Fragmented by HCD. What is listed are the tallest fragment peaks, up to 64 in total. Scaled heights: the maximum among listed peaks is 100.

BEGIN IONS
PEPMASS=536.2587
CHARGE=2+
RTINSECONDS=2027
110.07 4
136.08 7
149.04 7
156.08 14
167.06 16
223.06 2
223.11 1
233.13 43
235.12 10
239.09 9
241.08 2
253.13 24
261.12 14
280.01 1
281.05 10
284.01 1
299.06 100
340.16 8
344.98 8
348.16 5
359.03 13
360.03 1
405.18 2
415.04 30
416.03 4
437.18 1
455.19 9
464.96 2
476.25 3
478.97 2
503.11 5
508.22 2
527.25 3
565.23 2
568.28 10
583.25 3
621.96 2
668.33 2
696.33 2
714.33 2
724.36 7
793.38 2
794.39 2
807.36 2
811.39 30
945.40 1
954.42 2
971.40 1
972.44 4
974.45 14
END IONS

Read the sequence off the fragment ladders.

The precursor's neutral mass is 1070.503 Da, given m/z 536.2587 and charge 2+.

y series read C-terminus first; origin at water plus a proton (19.018):
y1 156.08: +137.06 = H
y2 253.13: +97.05 = P
y3 340.16: +87.03 = S
y4 455.19: +115.03 = D
y5 568.28: +113.09 = L/I
y7 724.36: +156.08 = tentatively G + V, order unknown
y8 811.39: +87.03 = S
y9 974.45: +163.06 = Y
Beyond the last y ion, up to the whole peptide (MH+): 97.06 = P

b series, read from the N-terminus, starting from a proton (1.007):
b2 261.12: +260.11 = tentatively L/I + M(+15.99), or P + Y, order unknown
b3 348.16: +87.04 = S
b4 405.18: +57.02 = G

The complement of y 568.28 lies 99.06 from b 405.18: V

Result: PYSGVLDSPH, 1070.503 Da (calculated). The ladders do not distinguish L from I.

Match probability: 99%
Labelled peaks:
- immonium H, 110.07
- immonium Y, 136.08
- y1+, 156.08
- a2+, 233.13
- y2-H2O+, 235.12
- y2+, 253.13
- b2+, 261.12
- y3+, 340.16
- b3+, 348.16
- b4+, 405.18
- y4-H2O+, 437.18
- y4+, 455.19
- prec-H2O++, 527.25
- y5+, 568.28
- y7+, 724.36
- y8+, 811.39
- y9+, 974.45